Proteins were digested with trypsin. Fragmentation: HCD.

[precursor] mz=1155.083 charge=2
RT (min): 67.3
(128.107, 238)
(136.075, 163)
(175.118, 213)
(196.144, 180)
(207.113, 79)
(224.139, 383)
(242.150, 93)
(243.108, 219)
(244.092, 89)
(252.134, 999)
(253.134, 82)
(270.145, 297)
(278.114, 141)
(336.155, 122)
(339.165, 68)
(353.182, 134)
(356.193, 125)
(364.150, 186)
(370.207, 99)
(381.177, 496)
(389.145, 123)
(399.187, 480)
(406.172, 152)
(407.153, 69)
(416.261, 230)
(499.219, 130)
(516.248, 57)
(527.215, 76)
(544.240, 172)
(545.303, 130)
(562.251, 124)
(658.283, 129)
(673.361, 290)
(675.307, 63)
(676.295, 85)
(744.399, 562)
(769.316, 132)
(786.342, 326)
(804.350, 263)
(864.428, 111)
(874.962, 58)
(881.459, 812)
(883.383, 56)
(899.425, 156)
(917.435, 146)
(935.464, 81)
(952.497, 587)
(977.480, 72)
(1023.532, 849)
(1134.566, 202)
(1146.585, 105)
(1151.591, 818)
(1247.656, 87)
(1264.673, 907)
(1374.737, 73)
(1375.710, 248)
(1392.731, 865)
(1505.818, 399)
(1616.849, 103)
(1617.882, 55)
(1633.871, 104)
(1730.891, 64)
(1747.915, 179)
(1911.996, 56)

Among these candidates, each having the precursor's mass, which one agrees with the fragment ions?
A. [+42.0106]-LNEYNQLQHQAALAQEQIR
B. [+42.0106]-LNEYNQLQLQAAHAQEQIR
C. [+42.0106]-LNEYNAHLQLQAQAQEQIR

Option B.

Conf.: confident, 99%
Assigned peaks:
y1	175.118
y3	416.261
y4	545.303
y5	673.361
y6	744.399
y7	881.459
y8	952.497
y9	1023.532
y10	1151.591
y11	1264.673
y12	1392.731
y13	1505.818
y14	1633.871
y15	1747.915
b2	270.145
b3	399.187
b4	562.251
b5	676.295
b6	804.350
b7	917.435
y7-NH3	864.428
y8-NH3	935.464
y10-NH3	1134.566
y11-NH3	1247.656
y12-NH3	1375.710
y14-NH3	1616.849
y15-NH3	1730.891
b2-H2O	252.134
b3-H2O	381.177
b4-H2O	544.240
b5-H2O	658.283
b6-H2O	786.342
b7-H2O	899.425
a1	128.107
a2	242.150
int. NQ	243.108
int. NE	244.092
int. YN	278.114
int. NQL	356.193
int. QLQ	370.207
int. NEY-H2O	389.145
int. YNQ	406.172
int. NEY	407.153
Imm-Y	136.075